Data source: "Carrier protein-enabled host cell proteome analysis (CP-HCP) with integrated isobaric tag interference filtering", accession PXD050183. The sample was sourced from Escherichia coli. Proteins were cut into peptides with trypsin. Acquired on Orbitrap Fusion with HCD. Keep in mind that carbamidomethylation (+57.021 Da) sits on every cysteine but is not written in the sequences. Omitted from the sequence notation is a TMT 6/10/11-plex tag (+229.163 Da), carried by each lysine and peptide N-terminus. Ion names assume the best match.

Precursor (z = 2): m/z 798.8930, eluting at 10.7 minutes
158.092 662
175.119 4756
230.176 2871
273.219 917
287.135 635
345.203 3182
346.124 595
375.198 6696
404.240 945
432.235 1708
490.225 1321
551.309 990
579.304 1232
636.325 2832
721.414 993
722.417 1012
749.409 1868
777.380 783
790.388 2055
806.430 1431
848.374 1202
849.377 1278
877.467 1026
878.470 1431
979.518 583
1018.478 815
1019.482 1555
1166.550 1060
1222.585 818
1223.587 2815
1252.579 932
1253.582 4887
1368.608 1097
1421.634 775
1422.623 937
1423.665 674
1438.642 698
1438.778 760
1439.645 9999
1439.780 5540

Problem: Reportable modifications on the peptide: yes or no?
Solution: Modifications to report: none.

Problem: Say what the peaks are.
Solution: y3+ 375.198, y1+ 175.119, b1+ 345.203, b4+ 636.325, precursor-NH3++ 790.388, b5+ 749.409, b2+ 432.235, b6+ 806.430, y4+ 490.225, y8+ iso1 849.377, b3+ 579.304, y8+ 848.374, b7+ 877.467, a5+ 721.414, a3+ 551.309, a2+ 404.240, y12+ 1252.579, b10+ 1222.585, y10+ 1018.478, y1-NH3+ 158.092, y2-NH3+ 287.135, TED internal 346.124

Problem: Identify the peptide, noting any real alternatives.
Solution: DSFGIGATEDAER
Match probability: 99%
Could also be: none in contention

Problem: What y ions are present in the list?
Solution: y1, y3, y4, y8, y10 and y12.

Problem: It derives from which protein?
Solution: Phosphopentomutase (deoB, P0A6K8), residues 10 to 22.